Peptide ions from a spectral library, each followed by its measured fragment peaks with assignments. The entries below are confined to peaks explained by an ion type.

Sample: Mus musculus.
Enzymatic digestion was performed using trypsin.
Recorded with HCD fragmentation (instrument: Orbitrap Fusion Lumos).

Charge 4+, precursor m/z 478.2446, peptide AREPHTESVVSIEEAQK
<pre>
101.071 (int. 10) (Q immonium)
102.055 (int. 18) (E immonium)
110.071 (int. 11) (H immonium)
129.102 (int. 100) (y1-18)
130.086 (int. 20) (y1-17)
147.113 (int. 35) (y1)
173.129 (int. 19) (int(SI-28))
201.123 (int. 8) (int(SI))
258.144 (int. 12) (y2-17)
411.200 (int. 11) (b7(2+))
445.708 (int. 57) (b8-18(2+))
454.715 (int. 41) (b8(2+))
475.247 (int. 21) (y4)
495.244 (int. 47) (b9-18(2+))
504.248 (int. 22) (b9(2+))
553.780 (int. 12) (b10(2+))
588.292 (int. 23) (b11-18(2+))
588.795 (int. 33) (b11-17(2+))
597.302 (int. 7) (b11(2+))
604.294 (int. 35) (y5)
718.367 (int. 8) (b13(2+))
804.405 (int. 12) (y7)
</pre>
Probability: 0.99